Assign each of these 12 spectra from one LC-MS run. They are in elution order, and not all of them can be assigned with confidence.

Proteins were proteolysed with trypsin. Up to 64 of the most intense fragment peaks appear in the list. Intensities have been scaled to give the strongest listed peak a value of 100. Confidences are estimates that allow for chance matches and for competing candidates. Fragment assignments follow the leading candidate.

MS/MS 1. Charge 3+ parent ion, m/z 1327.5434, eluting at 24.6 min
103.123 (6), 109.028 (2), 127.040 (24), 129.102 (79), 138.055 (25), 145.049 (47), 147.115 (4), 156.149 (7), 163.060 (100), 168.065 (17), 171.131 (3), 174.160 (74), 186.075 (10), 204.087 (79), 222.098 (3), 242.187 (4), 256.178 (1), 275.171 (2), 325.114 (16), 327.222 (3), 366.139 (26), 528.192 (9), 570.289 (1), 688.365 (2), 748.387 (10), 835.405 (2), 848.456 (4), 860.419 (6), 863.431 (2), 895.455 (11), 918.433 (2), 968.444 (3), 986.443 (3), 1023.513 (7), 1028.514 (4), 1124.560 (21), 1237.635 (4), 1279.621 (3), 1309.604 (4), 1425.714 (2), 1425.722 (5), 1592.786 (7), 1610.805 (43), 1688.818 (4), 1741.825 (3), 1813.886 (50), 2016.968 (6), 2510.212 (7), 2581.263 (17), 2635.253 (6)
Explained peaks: 147.115 = y1 +K, 275.171 = y2 +Q, 748.387 = y7, 895.455 = y8 +F, 1023.513 = y9 +Q, 1124.560 = y10 +T, 1237.635 = y11 +L, 1425.722 = y13 +TS, 863.431 = b8, 129.102 = y1-H2O, 570.289 = b6-H2O, 138.055 = ox HexNAc fragment, 168.065 = ox HexNAc-2H2O, 186.075 = ox HexNAc-H2O, 204.087 = ox HexNAc, 366.139 = ox HexHexNAc, 528.192 = ox Hex2HexNAc, 1610.805 = Y0, 1813.886 = Y1, 2016.968 = Y2
Best candidate: NATSLTQFSADSLQK plus an N-glycan near 2368 Da; its composition is open, taking the precursor as the M+2 isotope peak, probability 90%
Precursor neutral mass: 3979.608 Da

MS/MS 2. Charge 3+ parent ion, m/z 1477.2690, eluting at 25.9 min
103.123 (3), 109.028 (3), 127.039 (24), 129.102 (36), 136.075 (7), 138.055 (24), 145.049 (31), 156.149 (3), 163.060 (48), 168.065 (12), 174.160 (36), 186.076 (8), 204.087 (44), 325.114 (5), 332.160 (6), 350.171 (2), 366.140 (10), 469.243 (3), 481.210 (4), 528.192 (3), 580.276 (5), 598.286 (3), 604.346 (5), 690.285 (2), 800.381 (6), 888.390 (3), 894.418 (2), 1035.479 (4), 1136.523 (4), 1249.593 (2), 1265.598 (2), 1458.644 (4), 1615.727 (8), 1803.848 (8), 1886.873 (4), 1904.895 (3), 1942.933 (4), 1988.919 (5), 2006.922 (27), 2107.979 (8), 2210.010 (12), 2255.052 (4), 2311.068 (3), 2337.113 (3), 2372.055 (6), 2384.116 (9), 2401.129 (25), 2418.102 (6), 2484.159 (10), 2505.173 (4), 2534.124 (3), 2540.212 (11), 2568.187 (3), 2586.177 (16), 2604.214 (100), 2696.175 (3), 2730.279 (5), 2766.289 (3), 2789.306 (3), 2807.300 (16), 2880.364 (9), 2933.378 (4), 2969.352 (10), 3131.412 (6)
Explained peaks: 888.390 = y8, 1035.479 = y9 +F, 1136.523 = y10 +T, 1249.593 = y11 +L, 1803.848 = y17, 1904.895 = y18 +T, 350.171 = b3 +VSY, 598.286 = b5 +FT, 1265.598 = b12, 2255.052 = b21, 129.102 = y1-H2O, 1886.873 = y18-H2O, 332.160 = b3-H2O, 580.276 = b5-H2O, 138.055 = ox HexNAc fragment, 168.065 = ox HexNAc-2H2O, 186.076 = ox HexNAc-H2O, 204.087 = ox HexNAc, 366.140 = ox HexHexNAc, 528.192 = ox Hex2HexNAc, 2401.129 = Y0, 2604.214 = Y1, 2807.300 = Y2, 2969.352 = Y3, 3131.412 = Y4, 136.075 = imm(Y)
Best candidate: VSYFTPGSAQN(HexNAc2Hex10)LTFM(ox)NHQGGTK at M+2, probability 90%
Intensity explained: 50%; Precursor neutral mass: 4428.785 Da (M+2 peak)

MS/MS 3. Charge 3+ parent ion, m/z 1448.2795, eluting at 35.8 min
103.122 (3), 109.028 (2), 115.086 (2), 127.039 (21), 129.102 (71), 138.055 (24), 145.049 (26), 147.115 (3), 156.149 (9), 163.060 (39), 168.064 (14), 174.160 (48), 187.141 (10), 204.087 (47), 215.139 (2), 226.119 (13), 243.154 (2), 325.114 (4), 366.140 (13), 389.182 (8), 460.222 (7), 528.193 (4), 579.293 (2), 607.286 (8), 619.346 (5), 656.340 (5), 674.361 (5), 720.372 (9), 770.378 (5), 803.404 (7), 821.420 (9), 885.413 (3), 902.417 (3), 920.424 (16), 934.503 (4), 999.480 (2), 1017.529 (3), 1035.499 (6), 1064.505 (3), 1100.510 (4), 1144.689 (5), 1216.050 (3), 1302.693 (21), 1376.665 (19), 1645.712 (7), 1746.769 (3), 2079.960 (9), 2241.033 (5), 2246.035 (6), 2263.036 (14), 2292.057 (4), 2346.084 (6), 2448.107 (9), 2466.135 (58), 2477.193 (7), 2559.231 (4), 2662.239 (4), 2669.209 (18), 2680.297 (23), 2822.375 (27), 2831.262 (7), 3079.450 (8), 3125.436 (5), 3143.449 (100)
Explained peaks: 147.115 = y1 +K, 770.378 = y7, 885.413 = y8 +D, 1100.510 = y10 +TN, 902.417 = y16++, 2263.036 = y20, 215.139 = b2 +TL, 674.361 = b6, 821.420 = b7 +F, 934.503 = b8 +I, 129.102 = y1-H2O, 2246.035 = y20-NH3, 656.340 = b6-H2O, 803.404 = b7-H2O, 1017.529 = b9-H2O, 187.141 = a2, 138.055 = ox HexNAc fragment, 168.064 = ox HexNAc-2H2O, 204.087 = ox HexNAc, 366.140 = ox HexHexNAc, 528.193 = ox Hex2HexNAc, 2477.193 = Y0, 2680.297 = Y1, 389.182 = int PQY, 460.222 = int PQYA, 607.286 = int PQYAF, 720.372 = int PQYAFI
Best candidate: TLPQYAFITPN(HexNAc2Hex9)MTNDGHDSNIK at M+1, probability 90%
Intensity explained: 38%; Precursor neutral mass: 4341.817 Da (M+1 peak)

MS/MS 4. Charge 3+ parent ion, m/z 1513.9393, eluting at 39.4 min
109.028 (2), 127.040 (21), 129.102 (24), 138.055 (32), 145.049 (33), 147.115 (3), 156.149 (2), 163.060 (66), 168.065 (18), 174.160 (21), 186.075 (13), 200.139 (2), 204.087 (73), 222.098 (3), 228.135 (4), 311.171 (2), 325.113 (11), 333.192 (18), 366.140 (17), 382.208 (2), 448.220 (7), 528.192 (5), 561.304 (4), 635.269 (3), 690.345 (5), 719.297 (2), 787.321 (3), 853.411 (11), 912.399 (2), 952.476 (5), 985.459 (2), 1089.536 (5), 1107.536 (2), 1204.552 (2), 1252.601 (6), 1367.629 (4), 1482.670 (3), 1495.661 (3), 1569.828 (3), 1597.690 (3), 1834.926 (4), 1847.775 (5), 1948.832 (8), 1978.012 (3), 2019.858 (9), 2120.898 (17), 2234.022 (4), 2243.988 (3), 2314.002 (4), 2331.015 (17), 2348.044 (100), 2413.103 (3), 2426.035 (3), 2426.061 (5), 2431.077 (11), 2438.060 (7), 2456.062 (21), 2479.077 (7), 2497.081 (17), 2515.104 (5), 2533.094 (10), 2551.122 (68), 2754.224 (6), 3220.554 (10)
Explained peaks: 147.115 = y1 +K, 333.192 = y2 +W, 448.220 = y3 +D, 561.304 = y4 +I, 690.345 = y5 +E, 853.411 = y6 +Y, 952.476 = y7 +V, 1089.536 = y8 +H, 1252.601 = y9 +Y, 1367.629 = y10 +D, 1482.670 = y11 +D, 1597.690 = y12 +D, 1847.775 = y14 +SY, 1948.832 = y15 +T, 2019.858 = y16 +A, 2120.898 = y17 +T, 2234.022 = y18 +L, 228.135 = b2 +NL, 1495.661 = b13, 129.102 = y1-H2O, 311.171 = b3-H2O, 382.208 = b4-H2O, 200.139 = a2, 138.055 = ox HexNAc fragment, 168.065 = ox HexNAc-2H2O, 186.075 = ox HexNAc-H2O, 204.087 = ox HexNAc, 366.140 = ox HexHexNAc, 528.192 = ox Hex2HexNAc, 2348.044 = Y0, 2551.122 = Y1, 2754.224 = Y2
Best candidate: N(HexNAc6Hex6)LTATSYDDDYHVYEIDWK at M+1, probability 90%
Intensity explained: 61%; Precursor neutral mass: 4538.796 Da (M+1 peak)

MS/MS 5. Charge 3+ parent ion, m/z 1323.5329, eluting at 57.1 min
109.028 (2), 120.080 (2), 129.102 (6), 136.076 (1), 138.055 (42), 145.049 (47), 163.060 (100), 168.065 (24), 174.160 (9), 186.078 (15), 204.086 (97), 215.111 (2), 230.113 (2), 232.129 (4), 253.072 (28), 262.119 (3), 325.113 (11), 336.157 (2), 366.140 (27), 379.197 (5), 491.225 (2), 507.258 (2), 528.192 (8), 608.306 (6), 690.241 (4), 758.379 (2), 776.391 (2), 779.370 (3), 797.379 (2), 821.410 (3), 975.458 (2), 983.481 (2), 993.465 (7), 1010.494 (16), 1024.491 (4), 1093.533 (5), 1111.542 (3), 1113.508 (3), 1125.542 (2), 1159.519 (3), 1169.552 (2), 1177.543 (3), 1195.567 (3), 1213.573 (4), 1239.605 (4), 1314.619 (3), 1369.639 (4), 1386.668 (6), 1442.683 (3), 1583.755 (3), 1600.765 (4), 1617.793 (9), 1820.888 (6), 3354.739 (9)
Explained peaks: 232.129 = y2 +NV, 379.197 = y3 +F, 507.258 = y4 +Q, 608.306 = y5 +T, 821.410 = y7 +NV, 1169.552 = y10 +NSF, 336.157 = b3 +AYT, 797.379 = b7, 1010.494 = b9 +NV, 1111.542 = b10 +T, 1239.605 = b11 +Q, 1386.668 = b12 +F, 779.370 = b7-H2O, 993.465 = b9-NH3, 1093.533 = b10-H2O, 1369.639 = b12-NH3, 138.055 = ox HexNAc fragment, 168.065 = ox HexNAc-2H2O, 186.078 = ox HexNAc-H2O, 204.086 = ox HexNAc, 366.140 = ox HexHexNAc, 528.192 = ox Hex2HexNAc, 1617.793 = Y0, 1820.888 = Y1, 230.113 = int TQ, 262.119 = int FN, 491.225 = int TQFN, 120.080 = imm(F), 136.076 = imm(Y)
Best candidate: AYTINSFN(HexNAc2Hex12)VTQFNV, probability 90%
Intensity explained: 55%; Precursor neutral mass: 3967.577 Da

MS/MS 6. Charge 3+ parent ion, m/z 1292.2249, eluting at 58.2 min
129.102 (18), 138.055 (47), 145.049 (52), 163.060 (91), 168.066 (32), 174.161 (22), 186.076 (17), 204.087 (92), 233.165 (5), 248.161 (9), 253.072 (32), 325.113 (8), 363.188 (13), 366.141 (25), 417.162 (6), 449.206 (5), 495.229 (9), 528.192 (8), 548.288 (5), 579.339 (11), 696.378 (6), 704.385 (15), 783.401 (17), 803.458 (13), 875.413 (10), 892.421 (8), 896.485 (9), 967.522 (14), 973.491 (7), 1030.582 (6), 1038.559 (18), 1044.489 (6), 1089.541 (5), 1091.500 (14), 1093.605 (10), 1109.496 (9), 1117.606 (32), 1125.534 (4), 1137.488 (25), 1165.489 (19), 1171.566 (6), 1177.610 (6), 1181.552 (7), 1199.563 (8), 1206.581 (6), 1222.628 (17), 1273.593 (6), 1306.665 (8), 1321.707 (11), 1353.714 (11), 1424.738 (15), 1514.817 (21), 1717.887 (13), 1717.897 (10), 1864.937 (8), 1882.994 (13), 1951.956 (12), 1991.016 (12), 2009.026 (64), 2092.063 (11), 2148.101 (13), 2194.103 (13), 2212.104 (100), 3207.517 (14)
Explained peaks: 248.161 = y2 +TK, 363.188 = y3 +D, 704.385 = y6 +DLL, 803.458 = y7 +V, 1030.582 = y9 +NI, 1117.606 = y10 +S, 1514.817 = y14, 495.229 = b4, 892.421 = b8, 1206.581 = b11 +SNI, 129.102 = y1-H2O, 875.413 = b8-NH3, 233.165 = a2, 138.055 = ox HexNAc fragment, 168.066 = ox HexNAc-2H2O, 186.076 = ox HexNAc-H2O, 204.087 = ox HexNAc, 366.141 = ox HexHexNAc, 528.192 = ox Hex2HexNAc, 2009.026 = Y0, 2212.104 = Y1
Best candidate: FISM(ox)PSN(HexNAc2Hex9)VSNIVDLLDTK at M+1, probability 90%
Intensity explained: 47%; Precursor neutral mass: 3873.653 Da (M+1 peak)

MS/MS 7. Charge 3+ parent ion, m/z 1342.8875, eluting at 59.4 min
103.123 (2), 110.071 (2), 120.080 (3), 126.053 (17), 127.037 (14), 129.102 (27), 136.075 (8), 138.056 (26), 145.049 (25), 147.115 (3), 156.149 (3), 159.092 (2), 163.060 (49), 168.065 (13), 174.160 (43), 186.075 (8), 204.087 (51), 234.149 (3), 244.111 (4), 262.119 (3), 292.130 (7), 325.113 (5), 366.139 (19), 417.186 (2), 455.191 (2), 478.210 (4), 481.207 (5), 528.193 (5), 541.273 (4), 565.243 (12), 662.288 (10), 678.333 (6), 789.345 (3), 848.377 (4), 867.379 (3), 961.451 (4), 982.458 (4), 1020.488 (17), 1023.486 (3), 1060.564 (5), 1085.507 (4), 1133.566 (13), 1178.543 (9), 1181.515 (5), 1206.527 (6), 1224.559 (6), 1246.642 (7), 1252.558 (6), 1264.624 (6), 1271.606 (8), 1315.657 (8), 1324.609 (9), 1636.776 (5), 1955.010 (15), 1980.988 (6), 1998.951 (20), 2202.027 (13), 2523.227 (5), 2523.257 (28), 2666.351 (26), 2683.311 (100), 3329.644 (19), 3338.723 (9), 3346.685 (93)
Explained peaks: 147.115 = y1 +K, 234.149 = y2 +S, 478.210 = y4 +DE, 565.243 = y5 +S, 678.333 = y6 +L, 1020.488 = y9 +DNL, 1133.566 = y10 +I, 1246.642 = y11 +L, 262.119 = b2 +NF, 1636.776 = b15, 129.102 = y1-H2O, 1315.657 = y12-H2O, 244.111 = b2-H2O, 848.377 = b8-H2O, 961.451 = b9-H2O, 138.056 = ox HexNAc fragment, 168.065 = ox HexNAc-2H2O, 186.075 = ox HexNAc-H2O, 204.087 = ox HexNAc, 366.139 = ox HexHexNAc, 528.193 = ox Hex2HexNAc, 1998.951 = Y0, 2202.027 = Y1, 120.080 = imm(F)
Best candidate: N(HexNAc2Hex10)FTSDTSLIDNLLSDESK at M+1, probability 90%
Intensity explained: 32%; Precursor neutral mass: 4025.641 Da (M+1 peak)

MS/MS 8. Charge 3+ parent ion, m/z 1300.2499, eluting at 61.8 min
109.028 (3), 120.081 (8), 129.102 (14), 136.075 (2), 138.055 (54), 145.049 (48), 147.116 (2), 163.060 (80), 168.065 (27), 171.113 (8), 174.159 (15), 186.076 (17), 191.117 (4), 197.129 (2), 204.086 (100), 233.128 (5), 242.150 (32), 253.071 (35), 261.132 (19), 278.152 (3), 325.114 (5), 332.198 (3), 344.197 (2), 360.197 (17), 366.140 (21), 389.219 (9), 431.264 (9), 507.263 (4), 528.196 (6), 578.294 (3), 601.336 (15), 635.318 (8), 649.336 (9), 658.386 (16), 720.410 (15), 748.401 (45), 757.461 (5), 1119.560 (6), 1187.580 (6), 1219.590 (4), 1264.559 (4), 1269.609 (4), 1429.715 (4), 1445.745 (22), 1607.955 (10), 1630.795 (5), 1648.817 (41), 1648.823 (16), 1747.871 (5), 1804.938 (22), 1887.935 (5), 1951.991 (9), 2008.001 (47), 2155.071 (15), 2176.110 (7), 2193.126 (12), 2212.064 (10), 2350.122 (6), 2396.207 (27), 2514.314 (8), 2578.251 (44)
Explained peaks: 431.264 = y4, 658.386 = y6 +NL, 757.461 = y7 +V, 1445.745 = y13, 1804.938 = y16 +PYV, 1951.991 = y17 +F, 171.113 = b2 +GI, 242.150 = b3 +A, 389.219 = b4 +F, 649.336 = b6 +PY, 748.401 = b7 +V, 129.102 = y1-H2O, 720.410 = a7, 138.055 = ox HexNAc fragment, 168.065 = ox HexNAc-2H2O, 186.076 = ox HexNAc-H2O, 204.086 = ox HexNAc, 366.140 = ox HexHexNAc, 528.196 = ox Hex2HexNAc, 2193.126 = Y0, 2396.207 = Y1, 197.129 = int VP, 332.198 = int IAF, 507.263 = int FPYV, 120.081 = imm(F), 136.075 = imm(Y)
Best candidate: GIAFPYVPDNNTFVNLGLNK, glycosylated (about 1705 Da of glycan, composition uncertain), taking the precursor as the M+1 isotope peak, probability 90%
Precursor neutral mass: 3897.728 Da

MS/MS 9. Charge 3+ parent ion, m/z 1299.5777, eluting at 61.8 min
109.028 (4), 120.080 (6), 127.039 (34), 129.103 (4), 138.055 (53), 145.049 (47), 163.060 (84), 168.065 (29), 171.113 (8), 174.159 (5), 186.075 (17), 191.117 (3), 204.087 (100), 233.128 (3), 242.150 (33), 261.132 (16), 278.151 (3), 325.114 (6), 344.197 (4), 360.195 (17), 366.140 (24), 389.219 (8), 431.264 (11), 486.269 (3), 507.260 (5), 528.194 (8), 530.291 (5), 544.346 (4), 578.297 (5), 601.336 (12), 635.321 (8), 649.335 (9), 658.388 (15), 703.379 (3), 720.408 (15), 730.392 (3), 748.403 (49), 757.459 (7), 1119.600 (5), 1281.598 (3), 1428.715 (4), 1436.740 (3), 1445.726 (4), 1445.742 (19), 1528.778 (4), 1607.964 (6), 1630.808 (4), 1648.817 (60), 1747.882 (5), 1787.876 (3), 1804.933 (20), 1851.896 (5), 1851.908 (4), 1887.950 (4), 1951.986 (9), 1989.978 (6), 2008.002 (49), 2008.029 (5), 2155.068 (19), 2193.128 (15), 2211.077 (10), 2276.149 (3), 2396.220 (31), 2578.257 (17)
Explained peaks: 431.264 = y4, 544.346 = y5 +L, 658.388 = y6 +N, 757.459 = y7 +V, 1445.742 = y13, 1804.933 = y16 +PYV, 1951.986 = y17 +F, 171.113 = b2 +GI, 242.150 = b3 +A, 389.219 = b4 +F, 486.269 = b5 +P, 649.335 = b6 +Y, 748.403 = b7 +V, 129.103 = y1-H2O, 1428.715 = y13-NH3, 730.392 = b7-H2O, 720.408 = a7, 138.055 = ox HexNAc fragment, 168.065 = ox HexNAc-2H2O, 186.075 = ox HexNAc-H2O, 204.087 = ox HexNAc, 366.140 = ox HexHexNAc, 528.194 = ox Hex2HexNAc, 2193.128 = Y0, 2396.220 = Y1, 507.260 = int FPYV, 120.080 = imm(F)
Best candidate: GIAFPYVPDN(HexNAc2Hex8)NTFVNLGLNK at M+1, probability 90%
Intensity explained: 52%; Precursor neutral mass: 3895.711 Da (M+1 peak)

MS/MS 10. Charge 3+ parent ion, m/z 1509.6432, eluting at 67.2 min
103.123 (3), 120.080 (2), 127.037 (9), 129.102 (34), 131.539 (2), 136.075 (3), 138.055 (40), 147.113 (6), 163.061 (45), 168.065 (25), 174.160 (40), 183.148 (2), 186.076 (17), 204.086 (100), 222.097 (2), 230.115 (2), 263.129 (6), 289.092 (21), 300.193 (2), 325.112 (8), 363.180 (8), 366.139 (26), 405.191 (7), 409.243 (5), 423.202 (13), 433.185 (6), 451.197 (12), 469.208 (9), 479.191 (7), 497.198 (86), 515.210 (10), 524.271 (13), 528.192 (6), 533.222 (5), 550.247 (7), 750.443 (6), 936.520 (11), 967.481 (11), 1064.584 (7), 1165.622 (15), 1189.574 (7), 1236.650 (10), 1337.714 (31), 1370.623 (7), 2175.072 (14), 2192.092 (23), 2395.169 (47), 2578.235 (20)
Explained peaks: 147.113 = y1 +K, 409.243 = y3 +YV, 524.271 = y4 +D, 750.443 = y6 +LI, 936.520 = y7 +W, 1064.584 = y8 +Q, 1165.622 = y9 +T, 1236.650 = y10 +A, 1337.714 = y11 +T, 129.102 = y1-H2O, 138.055 = ox HexNAc fragment, 168.065 = ox HexNAc-2H2O, 186.076 = ox HexNAc-H2O, 204.086 = ox HexNAc, 366.139 = ox HexHexNAc, 528.192 = ox Hex2HexNAc, 2192.092 = Y0, 2395.169 = Y1, 230.115 = int TQ, 136.075 = imm(Y)
Best candidate: YVYNDTVTATQWLIDYVK, glycosylated (about 2335 Da of glycan, composition uncertain), probability 90%
Precursor neutral mass: 4525.908 Da

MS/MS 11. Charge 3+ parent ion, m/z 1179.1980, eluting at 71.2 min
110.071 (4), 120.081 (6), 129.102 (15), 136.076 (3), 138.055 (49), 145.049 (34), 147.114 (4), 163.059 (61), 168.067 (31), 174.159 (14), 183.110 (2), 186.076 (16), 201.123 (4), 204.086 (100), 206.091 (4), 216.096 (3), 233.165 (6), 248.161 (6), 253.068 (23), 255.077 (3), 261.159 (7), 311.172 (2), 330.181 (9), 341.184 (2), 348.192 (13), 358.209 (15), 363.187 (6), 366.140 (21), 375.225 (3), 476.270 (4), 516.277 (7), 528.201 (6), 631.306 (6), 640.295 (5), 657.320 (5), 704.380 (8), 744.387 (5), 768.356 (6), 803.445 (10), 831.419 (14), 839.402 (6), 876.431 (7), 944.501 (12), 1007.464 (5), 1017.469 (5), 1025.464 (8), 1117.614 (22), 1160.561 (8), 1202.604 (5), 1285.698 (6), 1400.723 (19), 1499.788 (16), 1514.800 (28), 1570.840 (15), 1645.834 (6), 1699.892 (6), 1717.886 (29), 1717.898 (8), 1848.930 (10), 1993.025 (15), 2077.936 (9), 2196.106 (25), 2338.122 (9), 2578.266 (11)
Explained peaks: 147.114 = y1 +K, 248.161 = y2 +T, 363.187 = y3 +D, 476.270 = y4 +L, 704.380 = y6 +DL, 803.445 = y7 +V, 1117.614 = y10 +SNI, 1514.800 = y14, 1645.834 = y15 +M, 261.159 = b2 +FI, 348.192 = b3 +S, 876.431 = b8, 129.102 = y1-H2O, 1400.723 = y13-NH3, 330.181 = b3-H2O, 233.165 = a2, 138.055 = ox HexNAc fragment, 168.067 = ox HexNAc-2H2O, 186.076 = ox HexNAc-H2O, 204.086 = ox HexNAc, 366.140 = ox HexHexNAc, 1993.025 = Y0, 2196.106 = Y1, 183.110 = int IS-H2O, 201.123 = int IS, 120.081 = imm(F)
Best candidate: FISMPSN(HexNAc2Hex7)VSNIVDLLDTK at M+2, probability 90%
Intensity explained: 53%; Precursor neutral mass: 3534.572 Da (M+2 peak)

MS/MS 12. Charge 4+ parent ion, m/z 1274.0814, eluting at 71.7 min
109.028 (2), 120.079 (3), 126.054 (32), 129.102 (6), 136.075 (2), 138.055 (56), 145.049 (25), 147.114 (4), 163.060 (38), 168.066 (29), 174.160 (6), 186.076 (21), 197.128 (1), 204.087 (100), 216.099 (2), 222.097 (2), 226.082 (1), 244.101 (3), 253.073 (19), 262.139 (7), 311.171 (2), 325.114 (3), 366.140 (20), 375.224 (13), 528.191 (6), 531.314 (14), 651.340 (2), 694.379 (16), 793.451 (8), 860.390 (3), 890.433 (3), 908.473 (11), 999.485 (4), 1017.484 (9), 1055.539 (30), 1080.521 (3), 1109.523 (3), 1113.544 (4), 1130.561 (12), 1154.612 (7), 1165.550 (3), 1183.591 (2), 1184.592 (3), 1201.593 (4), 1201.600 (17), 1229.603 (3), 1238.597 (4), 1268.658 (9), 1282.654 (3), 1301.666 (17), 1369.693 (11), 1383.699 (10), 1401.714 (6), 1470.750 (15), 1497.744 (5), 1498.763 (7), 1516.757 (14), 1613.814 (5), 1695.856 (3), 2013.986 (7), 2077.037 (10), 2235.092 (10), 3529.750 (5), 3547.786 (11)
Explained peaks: no ion series assigned
Best candidate: unknown
Precursor neutral mass: 5092.296 Da